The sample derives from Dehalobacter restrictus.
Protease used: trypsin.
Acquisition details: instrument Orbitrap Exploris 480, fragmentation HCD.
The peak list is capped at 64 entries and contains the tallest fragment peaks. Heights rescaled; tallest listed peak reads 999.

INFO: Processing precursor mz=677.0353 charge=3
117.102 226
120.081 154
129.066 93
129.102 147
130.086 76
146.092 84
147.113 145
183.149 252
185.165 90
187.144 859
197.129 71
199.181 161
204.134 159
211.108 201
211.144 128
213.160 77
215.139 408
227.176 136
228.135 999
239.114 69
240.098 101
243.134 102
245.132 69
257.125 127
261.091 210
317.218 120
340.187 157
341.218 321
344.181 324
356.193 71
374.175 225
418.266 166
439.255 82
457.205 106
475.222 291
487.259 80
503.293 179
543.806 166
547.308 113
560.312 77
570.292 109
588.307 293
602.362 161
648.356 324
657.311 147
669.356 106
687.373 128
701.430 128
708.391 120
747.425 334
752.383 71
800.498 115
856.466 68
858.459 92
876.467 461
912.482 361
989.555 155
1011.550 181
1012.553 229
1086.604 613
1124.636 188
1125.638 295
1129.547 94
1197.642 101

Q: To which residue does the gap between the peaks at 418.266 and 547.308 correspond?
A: Subtraction gives 129.042, which matches the residue mass of glutamate (E) (129.043).

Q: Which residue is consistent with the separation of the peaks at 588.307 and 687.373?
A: The gap equals 99.066 and corresponds to valine (V), which has a residue mass of 99.068.

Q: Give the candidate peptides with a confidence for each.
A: TLEMIVQQPLEVTETLGK 0.99

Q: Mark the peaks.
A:
* 147.113 = y1+
* 204.134 = y2+
* 317.218 = y3+
* 418.266 = y4+
* 547.308 = y5+
* 648.356 = y6+
* 747.425 = y7+
* 876.467 = y8+
* 989.555 = y9+
* 1086.604 = y10+
* 543.806 = y10++
* 215.139 = b2+
* 344.181 = b3+
* 475.222 = b4+
* 588.307 = b5+
* 687.373 = b6+
* 129.102 = y1-H2O+
* 130.086 = y1-NH3+
* 858.459 = y8-H2O+
* 1197.642 = y11-NH3+
* 197.129 = b2-H2O+
* 570.292 = b5-H2O+
* 187.144 = a2+
* 560.312 = a5+
* 183.149 = int. PL-CO
* 185.165 = int. IV-CO
* 211.144 = int. PL
* 213.160 = int. IV
* 228.135 = int. VQ
* 243.134 = int. LE
* 245.132 = int. MI
* 257.125 = int. QQ
* 261.091 = int. EM
* 340.187 = int. PLE
* 341.218 = int. IVQ
* 356.193 = int. VQQ
* 374.175 = int. LEM
* 439.255 = int. PLEV
* 487.259 = int. LEMI